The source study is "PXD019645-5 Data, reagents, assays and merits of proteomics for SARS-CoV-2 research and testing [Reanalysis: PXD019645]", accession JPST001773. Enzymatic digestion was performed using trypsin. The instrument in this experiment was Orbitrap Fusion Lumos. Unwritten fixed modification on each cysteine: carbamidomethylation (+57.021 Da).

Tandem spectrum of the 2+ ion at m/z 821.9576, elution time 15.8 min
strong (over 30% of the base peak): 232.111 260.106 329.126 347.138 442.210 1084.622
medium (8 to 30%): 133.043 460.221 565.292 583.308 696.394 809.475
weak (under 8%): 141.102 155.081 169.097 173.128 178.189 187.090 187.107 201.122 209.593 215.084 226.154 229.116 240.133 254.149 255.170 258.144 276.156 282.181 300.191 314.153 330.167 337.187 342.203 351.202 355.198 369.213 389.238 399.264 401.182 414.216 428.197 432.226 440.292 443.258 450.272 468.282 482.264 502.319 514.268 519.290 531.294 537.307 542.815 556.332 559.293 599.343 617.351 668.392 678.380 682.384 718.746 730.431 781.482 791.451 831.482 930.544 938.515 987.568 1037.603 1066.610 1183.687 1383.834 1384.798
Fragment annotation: y2 = 276.156, y3 = 389.238, y4 = 502.319, y5 = 617.351, y6 = 730.431, y7 = 831.482, y8 = 930.544, y9 = 987.568, y10 = 1084.622, y10^2 = 542.815, y11 = 1183.687, b2 = 260.106, b3 = 347.138, b4 = 460.221, b5 = 559.293, y2-H2O = 258.144, y5-H2O = 599.343, y10-H2O = 1066.610, b3-H2O = 329.126, b4-H2O = 442.210, a1 = 133.043, a2 = 232.111, a4 = 432.226, a5 = 531.294, int PG = 155.081, int VS-H2O = 169.097, int SL-CO = 173.128, int VS = 187.107, int SL = 201.122, int LD = 229.116, int VPG = 254.149, int VSL-H2O = 282.181, int VSL = 300.191, int TLD = 330.167, int LDL = 342.203, int PGVT = 355.198, int PGVTL = 468.282, int PGVTLD = 583.308
Proposed peptide: CVSLVPGVTLDLIEK [0.99]
Modifications: only the fixed ones | Molecular formula: C73H127N17O23S | Calculated mass: 1641.9011 Da | Share of listed intensity explained: 76% | Backbone bonds with an ion: 12 of 14 | Order taken from the database: C1-V2, E14-K15